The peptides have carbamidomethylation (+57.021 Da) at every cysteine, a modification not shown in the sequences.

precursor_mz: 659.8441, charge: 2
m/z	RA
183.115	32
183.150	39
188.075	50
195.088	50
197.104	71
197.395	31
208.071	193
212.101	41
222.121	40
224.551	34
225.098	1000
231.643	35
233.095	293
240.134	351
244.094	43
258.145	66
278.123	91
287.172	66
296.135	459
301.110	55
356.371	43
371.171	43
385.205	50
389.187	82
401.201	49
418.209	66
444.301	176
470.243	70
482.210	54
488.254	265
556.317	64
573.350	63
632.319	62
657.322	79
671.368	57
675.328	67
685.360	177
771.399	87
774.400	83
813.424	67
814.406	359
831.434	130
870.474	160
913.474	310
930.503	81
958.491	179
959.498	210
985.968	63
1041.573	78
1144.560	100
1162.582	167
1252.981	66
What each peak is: 444.301 (y3+) | 573.350 (y4+) | 831.434 (y6+) | 930.503 (y7+) | 389.187 (b3+) | 488.254 (b4+) | 1144.560 (b9+) | 556.317 (y4-NH3+) | 685.360 (y5-NH3+) | 813.424 (y6-H2O+) | 814.406 (y6-NH3+) | 913.474 (y7-NH3+) | 1041.573 (y8-NH3+) | 371.171 (b3-H2O+) | 470.243 (b4-H2O+) | 233.095 (a2+)
First choice: MEKVEEELRR (near certain)
Modifications: none
Calculated mass: 1317.6711 Da
Intensity explained: 35%
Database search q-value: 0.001
Residues the ladder does not order: M1-K3, L8-R9

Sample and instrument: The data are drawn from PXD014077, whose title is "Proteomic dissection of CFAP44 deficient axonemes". The analysed material came from Leishmania mexicana MHOM/GT/2001/U1103. The study asks how loss of the axonemal protein CFAP44 changes the protein composition of the Leishmania mexicana flagellar axoneme. Flagellar skeletons were purified from CFAP44 knockout promastigotes and the parental Cas9 T7 line and compared by label-free quantitative proteomics. Sample details: strain: MHOM/GT/2001/U1103 Cas9 T7; material: flagellar skeletons (axonemes) of promastigotes; genotype: parental (Cas9 T7); extract: detergent- and salt-insoluble flagellar skeleton fraction. Cleavage enzyme: trypsin. Fragmentation by HCD; spectra measured on Q Exactive.